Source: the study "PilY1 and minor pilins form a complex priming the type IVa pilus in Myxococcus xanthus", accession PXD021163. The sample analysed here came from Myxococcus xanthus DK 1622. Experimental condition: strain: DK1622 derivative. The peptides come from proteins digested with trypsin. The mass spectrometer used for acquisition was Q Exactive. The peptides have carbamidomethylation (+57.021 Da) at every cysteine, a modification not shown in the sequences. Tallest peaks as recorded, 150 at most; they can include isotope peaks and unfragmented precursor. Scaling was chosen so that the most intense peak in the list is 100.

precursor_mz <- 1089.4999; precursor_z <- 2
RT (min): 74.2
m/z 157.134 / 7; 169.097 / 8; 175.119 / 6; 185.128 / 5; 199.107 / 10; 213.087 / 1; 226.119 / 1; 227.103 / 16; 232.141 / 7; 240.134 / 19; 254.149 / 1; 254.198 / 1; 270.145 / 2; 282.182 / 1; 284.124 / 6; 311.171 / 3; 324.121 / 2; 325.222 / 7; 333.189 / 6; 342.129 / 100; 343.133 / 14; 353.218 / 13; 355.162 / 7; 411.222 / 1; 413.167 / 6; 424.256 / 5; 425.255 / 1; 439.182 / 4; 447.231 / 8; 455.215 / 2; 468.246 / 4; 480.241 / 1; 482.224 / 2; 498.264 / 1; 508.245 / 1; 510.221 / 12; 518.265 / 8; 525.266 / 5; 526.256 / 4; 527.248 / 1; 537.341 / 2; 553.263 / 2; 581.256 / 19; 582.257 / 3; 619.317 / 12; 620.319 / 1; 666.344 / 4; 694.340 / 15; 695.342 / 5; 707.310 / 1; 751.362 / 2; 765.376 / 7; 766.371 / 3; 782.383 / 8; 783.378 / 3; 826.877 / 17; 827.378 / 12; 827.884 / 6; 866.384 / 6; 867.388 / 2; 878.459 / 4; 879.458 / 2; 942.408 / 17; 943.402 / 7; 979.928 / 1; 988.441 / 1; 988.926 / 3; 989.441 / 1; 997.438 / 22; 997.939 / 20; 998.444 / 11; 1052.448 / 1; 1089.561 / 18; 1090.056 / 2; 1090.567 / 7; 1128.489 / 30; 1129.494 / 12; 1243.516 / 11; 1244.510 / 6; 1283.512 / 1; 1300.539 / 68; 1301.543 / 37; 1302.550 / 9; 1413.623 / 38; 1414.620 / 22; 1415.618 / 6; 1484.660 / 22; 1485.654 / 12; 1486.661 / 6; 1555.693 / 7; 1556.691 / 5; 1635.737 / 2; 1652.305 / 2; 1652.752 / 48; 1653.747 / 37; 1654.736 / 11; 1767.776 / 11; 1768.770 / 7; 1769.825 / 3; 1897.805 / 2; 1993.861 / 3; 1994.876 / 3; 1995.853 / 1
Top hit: ALPEDPAALGDWCYTANTGR
How sure: 99%
Formula: C94H140N26O32S
Monoisotopic mass: 2176.9848 Da
Precursor error: +0.2 ppm
Intensity explained: 89%
Bond coverage: 18 of 19
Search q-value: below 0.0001
Protein match: Polyketide synthase (MXAN_4297, Q1D4F1)
Residues: 493-512
Species: Myxococcus xanthus
Observed mass: 2176.985 Da
Order taken from the database: A1-L2
Fragment annotation: 157.134 a2, 169.097 int PA, 175.119 y1, 185.128 b2, 199.107 int PE-CO, 213.087 int DP, 227.103 int PE, 232.141 y2, 240.134 int PAA, 282.182 b3, 284.124 int DPA, 324.121 int PED-H2O, 333.189 y3, 342.129 int PED, 343.133 int PED iso1, 353.218 int PAAL, 355.162 int DPAA, 411.222 b4, 413.167 int EDPA, 439.182 int PEDP, 447.231 y4, 455.215 int LPED, 508.245 b5-H2O, 510.221 int PEDPA, 518.265 y5, 525.266 int PAALGD, 526.256 b5, 581.256 int PEDPAA, 582.257 int PEDPAA iso1, 619.317 y6, 620.319 y6 iso1, 666.344 a7, 694.340 b7, 695.342 b7 iso1, 707.310 y12++, 765.376 b8, 782.383 y7, 826.877 y15++, 827.378 y15++ iso1, 827.884 y15++ iso2, 878.459 b9, 879.458 b9 iso1, 942.408 y8, 988.441 y18-H2O++, 988.926 y18-NH3++, 997.438 y18++, 997.939 y18++ iso1, 998.444 y18++ iso2, 1128.489 y9, 1129.494 y9 iso1, 1243.516 y10, 1244.510 y10 iso1, 1283.512 y11-NH3, 1300.539 y11, 1301.543 y11 iso1, 1302.550 y11 iso2, 1413.623 y12, 1414.620 y12 iso1, 1415.618 y12 iso2, 1484.660 y13, 1485.654 y13 iso1, 1486.661 y13 iso2, 1555.693 y14, 1556.691 y14 iso1, 1635.737 y15-NH3, 1652.752 y15, 1653.747 y15 iso1, 1767.776 y16, 1768.770 y16 iso1, 1993.861 y18, 1994.876 y18 iso1